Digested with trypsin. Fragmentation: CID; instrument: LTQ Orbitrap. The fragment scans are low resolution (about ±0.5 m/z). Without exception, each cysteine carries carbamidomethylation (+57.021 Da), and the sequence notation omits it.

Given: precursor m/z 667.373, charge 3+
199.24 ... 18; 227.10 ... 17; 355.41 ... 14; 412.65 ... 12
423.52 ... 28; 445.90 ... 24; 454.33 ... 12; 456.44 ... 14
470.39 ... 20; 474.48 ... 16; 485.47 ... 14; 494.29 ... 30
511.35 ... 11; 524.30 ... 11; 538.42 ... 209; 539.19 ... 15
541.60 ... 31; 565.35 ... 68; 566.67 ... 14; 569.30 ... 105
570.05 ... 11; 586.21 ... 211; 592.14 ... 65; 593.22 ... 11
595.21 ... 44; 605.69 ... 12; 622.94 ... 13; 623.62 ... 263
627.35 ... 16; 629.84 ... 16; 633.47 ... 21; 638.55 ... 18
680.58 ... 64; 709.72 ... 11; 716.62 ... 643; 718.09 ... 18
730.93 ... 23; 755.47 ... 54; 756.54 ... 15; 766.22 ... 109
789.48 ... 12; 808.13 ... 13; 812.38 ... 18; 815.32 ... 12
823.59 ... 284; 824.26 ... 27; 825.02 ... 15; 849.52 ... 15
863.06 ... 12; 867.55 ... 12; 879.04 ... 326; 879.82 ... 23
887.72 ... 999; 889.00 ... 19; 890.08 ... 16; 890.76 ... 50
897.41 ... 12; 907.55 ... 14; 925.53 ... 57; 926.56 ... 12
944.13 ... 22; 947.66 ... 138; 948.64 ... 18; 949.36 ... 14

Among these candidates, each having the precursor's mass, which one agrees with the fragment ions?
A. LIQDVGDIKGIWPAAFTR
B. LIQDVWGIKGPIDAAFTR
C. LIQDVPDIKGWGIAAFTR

Answer B: LIQDVWGIKGPIDAAFTR.

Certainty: 0.99
Peak assignments:
- 423.52: y3
- 445.90: y8++
- 470.39: b4
- 494.29: y4
- 538.42: y10++
- 565.35: y5
- 569.30: b5
- 592.14: y16+++
- 623.62: y12++
- 680.58: y6
- 716.62: y13++
- 755.47: b6
- 756.54: b6 iso1
- 766.22: y14++
- 823.59: y15++
- 887.72: y16++
- 890.76: y8
- 925.53: b8
- 926.56: b8 iso1
- 944.13: y17++
- 947.66: y9
- 948.64: y9 iso1